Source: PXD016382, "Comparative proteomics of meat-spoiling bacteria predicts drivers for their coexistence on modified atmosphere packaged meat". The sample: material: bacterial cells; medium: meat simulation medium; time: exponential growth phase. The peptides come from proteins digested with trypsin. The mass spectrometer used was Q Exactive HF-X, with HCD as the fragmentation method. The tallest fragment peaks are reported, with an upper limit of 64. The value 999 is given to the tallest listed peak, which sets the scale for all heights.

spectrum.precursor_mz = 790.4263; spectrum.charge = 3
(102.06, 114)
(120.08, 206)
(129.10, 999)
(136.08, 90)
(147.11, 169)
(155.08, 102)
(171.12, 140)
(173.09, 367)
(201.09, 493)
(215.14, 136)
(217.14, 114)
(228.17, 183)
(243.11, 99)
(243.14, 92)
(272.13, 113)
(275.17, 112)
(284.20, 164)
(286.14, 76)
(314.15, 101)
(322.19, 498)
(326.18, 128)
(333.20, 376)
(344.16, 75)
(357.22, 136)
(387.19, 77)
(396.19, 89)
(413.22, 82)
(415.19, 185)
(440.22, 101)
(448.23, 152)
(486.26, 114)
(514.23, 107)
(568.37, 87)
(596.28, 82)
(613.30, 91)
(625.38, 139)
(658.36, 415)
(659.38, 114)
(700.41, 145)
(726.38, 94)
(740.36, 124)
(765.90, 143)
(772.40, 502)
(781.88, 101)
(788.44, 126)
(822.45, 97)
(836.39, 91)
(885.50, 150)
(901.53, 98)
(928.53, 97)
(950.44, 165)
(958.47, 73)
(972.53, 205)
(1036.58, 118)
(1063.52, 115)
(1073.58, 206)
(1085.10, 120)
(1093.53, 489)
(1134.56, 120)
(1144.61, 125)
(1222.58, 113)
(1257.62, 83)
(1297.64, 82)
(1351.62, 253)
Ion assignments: y1 = 147.11, y2 = 333.20, y3 = 448.23, y5 = 658.36, y6 = 772.40, y7 = 885.50, y8 = 972.53, y9 = 1073.58, y10 = 1144.61, y13²⁺ = 765.90, y14²⁺ = 822.45, y16²⁺ = 928.53, y19²⁺ = 1085.10, b2 = 201.09, b3 = 272.13, b5 = 514.23, b6 = 613.30, b7 = 726.38, y1-H2O = 129.10, b6-NH3 = 596.28, a2 = 173.09, internal ANQ = 314.15, internal PID = 326.18, internal KEE = 387.19, internal ANQV = 413.22, internal NPID = 440.22, imm. E = 102.06
Proposed sequence: AEANQVIIKEEATSINPIDWK
How sure: high, 99%
Chemical formula: C105H169N27O35 | Monoisotopic mass: 2368.2274 Da | Matched intensity: 52% | Backbone bonds with an ion: 15 of 20 | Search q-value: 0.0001 | Protein: NADP-dependent oxidoreductase (RAK27_09380, A0AAW9K3T0) | Position in protein: 25-45 | Organism: Carnobacterium maltaromaticum | Observed mass: 2368.257 Da | Residues the ladder does not order: A1-E2, N4-Q5, K9-E11, P17-I18